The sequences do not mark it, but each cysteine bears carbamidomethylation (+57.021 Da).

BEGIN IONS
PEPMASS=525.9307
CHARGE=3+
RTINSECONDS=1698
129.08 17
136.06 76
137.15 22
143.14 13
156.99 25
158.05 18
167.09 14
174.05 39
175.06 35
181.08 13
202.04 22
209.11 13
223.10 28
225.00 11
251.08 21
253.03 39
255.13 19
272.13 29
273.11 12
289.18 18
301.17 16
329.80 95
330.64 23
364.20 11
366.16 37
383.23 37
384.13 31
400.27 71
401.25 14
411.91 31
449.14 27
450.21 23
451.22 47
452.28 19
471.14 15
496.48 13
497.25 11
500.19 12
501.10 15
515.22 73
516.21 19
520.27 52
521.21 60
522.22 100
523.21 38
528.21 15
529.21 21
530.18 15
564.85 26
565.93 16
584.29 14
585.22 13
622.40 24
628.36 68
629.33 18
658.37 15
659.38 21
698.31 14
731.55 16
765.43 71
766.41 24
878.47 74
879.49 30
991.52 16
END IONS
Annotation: y1 +R (175.06); y2 +P (272.13); y3 +Q (400.27); y4 +D (515.22); y5 +I (628.36); y6 +H (765.43); y6^2 (383.23); y7 +I (878.47); y8 +I (991.52); y8^2 (496.48); y9^2 +H (564.85); y10^2 +N(deam) (622.40); y12^2 +SM (731.55); b2 +NS (202.04); b6 (698.31); y2-NH3 (255.13); b9-H2O^2 (522.22); a2 (174.05); prec-H2O^3 (520.27); y3 M+1 (401.25); y4 M+1 (516.21); y5 M+1 (629.33); y6 M+1 (766.41); y7 M+1 (879.49)
Top candidate: NSMN(deam)HIIHIDQPR
Conf.: near certain, 98%
Runners-up: none
Modified residues: deamidation on N4 | Formula: C66H106N22O21S | Monoisotopic mass: 1574.7624 Da | Precursor error: +5.0 ppm | Observed mass: 1574.770 Da

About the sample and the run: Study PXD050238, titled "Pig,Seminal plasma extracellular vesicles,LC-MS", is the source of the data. The specimen is from Sus scrofa domesticus. Recorded for this sample: strain: Yorkshire; material: seminal plasma extracellular vesicles; extract: ultracentrifugation-isolated vesicles, urea lysis, FASP trypsin digest. The peptides come from proteins digested with trypsin. Instrument: Orbitrap Fusion (fragmentation by HCD). Low-resolution MS/MS; allow 0.5 m/z on fragment masses.